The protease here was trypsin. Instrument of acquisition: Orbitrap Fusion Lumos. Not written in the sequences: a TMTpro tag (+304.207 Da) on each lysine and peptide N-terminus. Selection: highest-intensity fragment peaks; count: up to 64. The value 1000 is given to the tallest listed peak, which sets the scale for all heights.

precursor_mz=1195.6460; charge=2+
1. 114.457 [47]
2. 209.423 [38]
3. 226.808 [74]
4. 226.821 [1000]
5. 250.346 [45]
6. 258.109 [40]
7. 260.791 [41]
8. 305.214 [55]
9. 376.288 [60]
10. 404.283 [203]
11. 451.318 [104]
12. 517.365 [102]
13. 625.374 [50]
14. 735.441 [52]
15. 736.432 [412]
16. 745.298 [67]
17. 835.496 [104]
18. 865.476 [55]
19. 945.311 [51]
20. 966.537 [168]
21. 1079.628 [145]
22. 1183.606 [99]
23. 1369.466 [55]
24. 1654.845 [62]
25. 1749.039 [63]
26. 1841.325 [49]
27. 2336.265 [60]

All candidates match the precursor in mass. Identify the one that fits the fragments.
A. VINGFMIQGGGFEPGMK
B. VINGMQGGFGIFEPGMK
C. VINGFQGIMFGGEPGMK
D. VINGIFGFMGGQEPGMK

Selected: A, VINGFMIQGGGFEPGMK. Matched b and y fragment ions: 10 for A, 6 for B, 7 for C and 6 for D.

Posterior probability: 99%
Ions assigned: cleaved tag = 305.214, a1+ = 376.288, b1+ = 404.283, y1+ = 451.318, b2+ = 517.365, y4+ = 736.432, b5+ = 835.496, y5+ = 865.476, b6+ = 966.537, b7+ = 1079.628, y9+ = 1183.606, b13+ = 1654.845